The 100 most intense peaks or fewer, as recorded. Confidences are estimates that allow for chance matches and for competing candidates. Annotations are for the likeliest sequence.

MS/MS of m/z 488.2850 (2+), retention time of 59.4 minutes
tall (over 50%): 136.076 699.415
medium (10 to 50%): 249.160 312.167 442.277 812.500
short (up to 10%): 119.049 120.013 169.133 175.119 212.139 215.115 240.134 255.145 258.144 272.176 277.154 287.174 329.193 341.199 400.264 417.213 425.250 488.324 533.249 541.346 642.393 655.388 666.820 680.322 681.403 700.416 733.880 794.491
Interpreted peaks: 175.119 [y1 +R], 329.193 [y3 +GP], 442.277 [y4 +L], 541.346 [y5 +V], 642.393 [y6 +T], 699.415 [y7 +G], 812.500 [y8 +L], 277.154 [b2 +YL], 255.145 [y2-NH3], 312.167 [y3-NH3], 425.250 [y4-NH3], 681.403 [y7-H2O], 794.491 [y8-H2O], 417.213 [b4-H2O], 249.160 [a2], 240.134 [int. GTV-H2O], 258.144 [int. GTV], 136.076 [imm Y], 700.416 [y7 M+1]
Candidate sequences:
1) YLGTVLGPR [99%]
PTMs: none
Molecular formula: C45H74N12O12
Error: +0.5 ppm
Cleavages seen: 7 of 8
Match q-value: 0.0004
Species: Haloferax volcanii
Observed mass: 974.555 Da
Residues whose order the peaks leave open: G7-P8

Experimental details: Origin (species): Haloferax volcanii. The study maps the protein-protein interaction network of archaeal translation initiation factors and RNA polymerase subunits in Haloferax volcanii. N-terminally His6-tagged baits were overproduced in deletion or wild-type strains, affinity isolated under high salt, and co-isolated proteins identified by LC-MS/MS, with DHFR-overproducing and empty-vector strains as negative controls, in three biological replicates. Conditions of this sample: material: cytoplasmic extract, nickel affinity eluate; extract: His6-tag co-affinity isolation, tryptic digest. The proteins were cleaved with trypsin. Acquisition details: instrument LTQ Orbitrap Velos, fragmentation HCD.